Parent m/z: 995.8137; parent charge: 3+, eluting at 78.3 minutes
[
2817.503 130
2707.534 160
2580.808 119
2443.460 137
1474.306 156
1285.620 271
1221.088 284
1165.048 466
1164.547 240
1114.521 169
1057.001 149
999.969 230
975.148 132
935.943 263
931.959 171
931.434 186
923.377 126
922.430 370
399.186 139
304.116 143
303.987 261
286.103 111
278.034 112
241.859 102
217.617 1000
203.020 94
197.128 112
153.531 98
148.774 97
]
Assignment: SDTLQITDLGAPGVREEFVETC[+57.0215]PGEHK - 60%
Marked peaks: 935.943 (y16(2+)), 999.969 (y18(2+)), 1164.547 (y21(2+)), 1221.088 (y22(2+)), 304.116 (b3), 286.103 (b3-H2O), 399.186 (b4-H2O), 1165.048 (y21(2+) iso1)

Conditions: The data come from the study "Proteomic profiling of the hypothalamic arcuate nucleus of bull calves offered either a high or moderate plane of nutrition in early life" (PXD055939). Sample species: Bos taurus. Sample conditions: material: hypothalamic arcuate nucleus. Proteins were cut into peptides with trypsin. Fragment spectra were generated by HCD and measured on Q Exactive HF.